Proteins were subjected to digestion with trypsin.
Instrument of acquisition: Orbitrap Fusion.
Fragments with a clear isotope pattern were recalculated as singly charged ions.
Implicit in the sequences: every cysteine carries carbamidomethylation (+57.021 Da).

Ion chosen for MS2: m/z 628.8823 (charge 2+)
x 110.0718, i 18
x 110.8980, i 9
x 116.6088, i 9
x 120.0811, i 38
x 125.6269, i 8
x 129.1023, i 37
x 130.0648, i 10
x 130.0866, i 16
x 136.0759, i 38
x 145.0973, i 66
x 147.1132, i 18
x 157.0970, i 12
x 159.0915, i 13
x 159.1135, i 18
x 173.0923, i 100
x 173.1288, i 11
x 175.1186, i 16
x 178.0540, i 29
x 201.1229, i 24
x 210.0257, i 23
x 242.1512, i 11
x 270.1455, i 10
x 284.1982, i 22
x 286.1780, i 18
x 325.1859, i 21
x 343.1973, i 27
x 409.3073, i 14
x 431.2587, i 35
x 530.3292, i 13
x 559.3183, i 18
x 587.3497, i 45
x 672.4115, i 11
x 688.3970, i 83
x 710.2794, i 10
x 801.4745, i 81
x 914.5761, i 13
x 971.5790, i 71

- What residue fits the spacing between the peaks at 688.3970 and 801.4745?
  The spacing of 113.0775 matches leucine or isoleucine (L/I), whose residue mass is 113.0841.

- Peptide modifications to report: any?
  No, nothing to report.

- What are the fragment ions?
  173.0923	b2
688.3970	y8
801.4745	y9
971.5790	y11
145.0973	a2
587.3497	y7
129.1023	y1-H2O
431.2587	y5
343.1973	b4
284.1982	int(LGL)
325.1859	b4-H2O
286.1780	b3
147.1132	y1
130.0866	y1-NH3
530.3292	y6
914.5761	y10
157.0970	int(GV)
242.1512	int(ALG)

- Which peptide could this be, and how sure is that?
  TALGLLTGVGGGLK [high]

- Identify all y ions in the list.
  y1, y5, y6, y7, y8, y9, y10 and y11.